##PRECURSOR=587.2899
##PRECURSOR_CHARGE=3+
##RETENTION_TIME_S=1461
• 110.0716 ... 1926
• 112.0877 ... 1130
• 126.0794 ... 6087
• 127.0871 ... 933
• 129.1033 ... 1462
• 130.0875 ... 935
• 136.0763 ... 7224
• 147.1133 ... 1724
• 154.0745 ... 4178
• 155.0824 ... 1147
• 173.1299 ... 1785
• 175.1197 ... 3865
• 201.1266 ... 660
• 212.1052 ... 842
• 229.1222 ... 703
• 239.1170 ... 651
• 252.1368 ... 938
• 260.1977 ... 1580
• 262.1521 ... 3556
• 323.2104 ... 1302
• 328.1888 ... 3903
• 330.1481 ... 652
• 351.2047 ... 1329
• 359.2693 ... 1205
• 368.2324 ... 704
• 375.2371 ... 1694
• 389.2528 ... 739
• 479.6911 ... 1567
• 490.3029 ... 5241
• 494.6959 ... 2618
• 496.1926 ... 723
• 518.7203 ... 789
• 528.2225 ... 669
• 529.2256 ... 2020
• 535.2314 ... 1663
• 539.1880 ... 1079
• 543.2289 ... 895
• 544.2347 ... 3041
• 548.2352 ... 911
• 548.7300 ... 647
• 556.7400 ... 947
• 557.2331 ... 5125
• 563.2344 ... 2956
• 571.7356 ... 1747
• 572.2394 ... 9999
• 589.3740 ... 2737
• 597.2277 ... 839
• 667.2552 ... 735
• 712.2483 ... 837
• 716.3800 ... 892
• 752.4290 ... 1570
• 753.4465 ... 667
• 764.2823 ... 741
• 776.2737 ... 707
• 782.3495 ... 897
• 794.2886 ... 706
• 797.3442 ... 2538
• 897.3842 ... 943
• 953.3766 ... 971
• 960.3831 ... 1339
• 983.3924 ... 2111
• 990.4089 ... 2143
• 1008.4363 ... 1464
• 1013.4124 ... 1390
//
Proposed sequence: TVTHQDDPNYVTTLR
Probability: 0.90
Alternative assignments: none
PTMs: none
Mass error: -3.3 ppm
Share of listed intensity explained: 28%
Protein: Mitochondrial distribution and morphology protein 32 (MDM32, Q12171)
Protein's organism: Saccharomyces cerevisiae
Precursor neutral mass: 1758.848 Da
Residues the ladder does not order: T1-V2, T3-D7, P8-N9, T13-L14
Ions assigned: y1 = 175.1197, y3 = 389.2528, y4 = 490.3029, y5 = 589.3740, y6 = 752.4290, b2 = 201.1266, b7 = 797.3442, b9 = 1008.4363, b9-H2O = 990.4089, a2 = 173.1299, H immonium = 110.0716, R-NH3 immonium = 112.0877, Y immonium = 136.0763

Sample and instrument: Origin (species): Saccharomyces cerevisiae. Sample details: material: mitochondria; genotype: fmp40 deletion; method: Orbitrap Exploris 480, DDA positive mode. The protease here was trypsin. Spectra were acquired by HCD fragmentation.